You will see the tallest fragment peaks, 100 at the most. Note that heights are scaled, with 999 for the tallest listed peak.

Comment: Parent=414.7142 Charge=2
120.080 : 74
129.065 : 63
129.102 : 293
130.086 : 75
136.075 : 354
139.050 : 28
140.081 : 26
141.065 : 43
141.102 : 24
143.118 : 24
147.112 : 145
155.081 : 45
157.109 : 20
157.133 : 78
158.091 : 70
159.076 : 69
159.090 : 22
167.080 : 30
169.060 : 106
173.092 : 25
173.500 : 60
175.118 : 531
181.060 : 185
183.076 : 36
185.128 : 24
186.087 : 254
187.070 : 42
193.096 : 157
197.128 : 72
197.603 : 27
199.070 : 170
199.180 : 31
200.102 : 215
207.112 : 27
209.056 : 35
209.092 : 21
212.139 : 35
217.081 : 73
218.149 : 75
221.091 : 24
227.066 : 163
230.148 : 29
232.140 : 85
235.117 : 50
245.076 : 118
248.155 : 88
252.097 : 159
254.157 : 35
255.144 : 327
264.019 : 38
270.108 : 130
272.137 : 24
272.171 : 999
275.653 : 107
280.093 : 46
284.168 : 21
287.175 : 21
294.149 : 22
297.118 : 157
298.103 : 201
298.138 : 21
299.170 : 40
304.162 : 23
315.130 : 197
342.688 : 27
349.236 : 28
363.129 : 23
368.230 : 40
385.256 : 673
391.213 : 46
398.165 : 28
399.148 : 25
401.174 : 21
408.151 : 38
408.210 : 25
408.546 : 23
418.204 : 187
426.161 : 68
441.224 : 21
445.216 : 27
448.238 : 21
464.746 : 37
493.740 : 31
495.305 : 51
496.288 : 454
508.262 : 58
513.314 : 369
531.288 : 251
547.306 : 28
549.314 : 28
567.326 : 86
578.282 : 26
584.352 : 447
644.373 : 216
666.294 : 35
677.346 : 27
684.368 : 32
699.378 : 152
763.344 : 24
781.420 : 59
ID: EDAQLPR
Conf.: 99%
Chemical formula: C34H57N11O13
Monoisotopic mass: 827.4137 Da
Matched intensity: 51%
Bonds covered: 6 of 6
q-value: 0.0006
Source protein: Stromal membrane-associated protein 2 (Smap2, Q7TN29)
Location: 168-174
Organism: Mus musculus
Order not shown by the fragments: none
What each peak is: y2 272.171 | y3 385.256 | y1 175.118 | y4-NH3 496.288 | y5 584.352 | y4 513.314 | y2-NH3 255.144 | internal-AQ 200.102 | b3-H2O 298.103 | internal-DAQ 315.130 | b2-H2O 227.066 | y6 699.378 | b2 245.076 | y5-NH3 567.326 | a2 217.081 | y1-NH3 158.091 | internal-DA-CO 159.076 | b4-H2O 426.161 | y4-H2O 495.305 | internal-DA 187.070 | y3-NH3 368.230 | y5-NH3^2 284.168 | y1-H2O 157.109

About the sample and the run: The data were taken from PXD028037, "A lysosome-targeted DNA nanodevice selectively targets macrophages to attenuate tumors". organism=Mus musculus. Protein cleavage by trypsin. Instrument: Orbitrap Fusion Lumos; fragmentation: HCD.